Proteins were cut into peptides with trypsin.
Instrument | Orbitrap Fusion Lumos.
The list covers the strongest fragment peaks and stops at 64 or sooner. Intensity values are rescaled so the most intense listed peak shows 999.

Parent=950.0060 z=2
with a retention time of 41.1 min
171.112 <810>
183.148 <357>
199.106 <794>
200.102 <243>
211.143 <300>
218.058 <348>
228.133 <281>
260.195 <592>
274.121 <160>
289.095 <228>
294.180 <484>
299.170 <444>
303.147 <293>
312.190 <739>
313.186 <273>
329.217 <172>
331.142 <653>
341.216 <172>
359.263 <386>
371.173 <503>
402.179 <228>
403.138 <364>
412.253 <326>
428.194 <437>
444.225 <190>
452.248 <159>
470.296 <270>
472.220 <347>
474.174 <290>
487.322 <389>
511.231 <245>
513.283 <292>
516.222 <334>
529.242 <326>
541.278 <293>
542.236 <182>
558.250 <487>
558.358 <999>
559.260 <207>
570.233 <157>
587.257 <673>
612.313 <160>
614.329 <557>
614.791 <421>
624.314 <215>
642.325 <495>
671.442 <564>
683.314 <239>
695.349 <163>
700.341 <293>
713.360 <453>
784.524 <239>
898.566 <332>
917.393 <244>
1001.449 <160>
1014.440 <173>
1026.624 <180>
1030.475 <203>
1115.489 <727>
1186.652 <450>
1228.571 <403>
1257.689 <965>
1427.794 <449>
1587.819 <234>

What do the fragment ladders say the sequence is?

Neutral precursor mass: 1897.997 Da, from m/z 950.0060 at charge 2+.

We read the y series from the C-terminus, starting from water plus a proton (19.018):
y2 260.195: +241.177 = a gap consistent with K + L/I
y3 359.263: +99.068 = V
y4 487.322: +128.059 = Q
y5 558.358: +71.036 = A
y6 671.442: +113.084 = L/I
y7 784.524: +113.082 = L/I
y8 898.566: +114.042 = N
y9 1026.624: +128.058 = Q
y10 1186.652: +160.028 = C(+57.02)
y11 1257.689: +71.037 = A
y13 1427.794: +170.105 = a gap consistent with A + V, or G + L/I
y14 1587.819: +160.025 = C(+57.02)
Last y ion to whole peptide (MH+): 311.19 = residues not identified by this step

The b series is read from the N-terminus and starts from a proton (1.007):
b2 199.106: +198.099 = a gap consistent with P + T
b3 312.190: +113.084 = L/I
b4 472.220: +160.030 = C(+57.02)
b5 529.242: +57.022 = G
b6 642.325: +113.083 = L/I
b7 713.360: +71.035 = A
b9 1001.449: +288.089 = a gap consistent with C(+57.02) + Q
b10 1115.489: +114.040 = N
b11 1228.571: +113.082 = L/I

Combined: [198.099]LC(+57.02)GLAC(+57.02)QNLLAQV[241.177]. These steps give only the mass of each gap. Any L could be I.

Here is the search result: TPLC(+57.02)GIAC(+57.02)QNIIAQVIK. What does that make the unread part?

Gap 198.099 -> TP (198.100)
Gap 241.177 -> IK (241.179)
Calculated mass 1898.012 Da; observed 1897.997 Da.

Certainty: highly likely, 95%
Ion assignments: 171.11: a2; 183.15: internal-PL-CO; 199.11: b2; 200.10: internal-AQ; 211.14: internal-PL; 218.06: internal-C(+57.02)G; 228.13: internal-NI; 260.20: y2; 274.12: internal-LC(+57.02); 289.10: internal-C(+57.02)Q; 294.18: b3-H2O; 299.17: internal-AQV; 312.19: b3; 313.19: internal-IAQ; 331.14: internal-LC(+57.02)G; 341.22: internal-NII; 359.26: y3; 371.17: internal-PLC(+57.02); 402.18: internal-C(+57.02)GIA; 403.14: internal-C(+57.02)QN; 412.25: internal-NIIA; 428.19: internal-PLC(+57.02)G; 444.23: a4; 470.30: y4-NH3; 472.22: b4; 474.17: internal-AC(+57.02)QN; 487.32: y4; 511.23: b5-H2O; 516.22: internal-C(+57.02)QNI; 529.24: b5; 541.28: internal-PLC(+57.02)GI; 558.36: y5; 612.31: internal-PLC(+57.02)GIA; 614.33: a6; 624.31: b6-H2O; 642.33: b6; 671.44: y6; 695.35: b7-H2O; 713.36: b7; 784.52: y7; 898.57: y8; 1001.45: b9; 1026.62: y9; 1115.49: b10; 1186.65: y10; 1228.57: b11; 1257.69: y11; 1427.79: y13; 1587.82: y14